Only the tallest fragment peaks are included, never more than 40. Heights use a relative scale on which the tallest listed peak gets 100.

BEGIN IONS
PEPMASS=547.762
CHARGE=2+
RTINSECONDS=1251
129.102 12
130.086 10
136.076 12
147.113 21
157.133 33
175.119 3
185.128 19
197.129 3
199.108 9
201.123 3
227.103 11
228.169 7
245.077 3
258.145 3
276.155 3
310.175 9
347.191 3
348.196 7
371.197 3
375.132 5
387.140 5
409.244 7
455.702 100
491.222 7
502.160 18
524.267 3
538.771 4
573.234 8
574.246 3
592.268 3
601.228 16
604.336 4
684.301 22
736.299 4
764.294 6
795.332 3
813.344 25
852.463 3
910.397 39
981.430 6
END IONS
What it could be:
- IAPEC[+57.0215]DVYK (near certain)
PTMs: carbamidomethylation on C5
Elemental formula: C48H75N11O16S
Intensity explained: 85%
Protein's organism: Equus caballus
Peak annotations:
* 129.102 = y1-18
* 130.086 = y1-17
* 136.076 = imm(Y)
* 147.113 = y1
* 157.133 = a2
* 185.128 = b2
* 199.108 = internal PE-28
* 227.103 = internal PE
* 310.175 = y2
* 375.132 = internal C[+57.0215]DV
* 409.244 = y3
* 455.702 = y7^2
* 491.222 = y8^2
* 502.160 = internal PEC[+57.0215]D
* 524.267 = y4
* 601.228 = internal PEC[+57.0215]DV
* 684.301 = y5
* 764.294 = internal PEC[+57.0215]DVY
* 795.332 = y6-18
* 813.344 = y6
* 910.397 = y7
* 981.430 = y8

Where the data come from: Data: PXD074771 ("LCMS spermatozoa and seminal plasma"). Species of origin: Equus caballus. The sample: material: seminal plasma. The digesting enzyme was trypsin. Spectra were acquired by HCD fragmentation; the instrument was Q Exactive HF.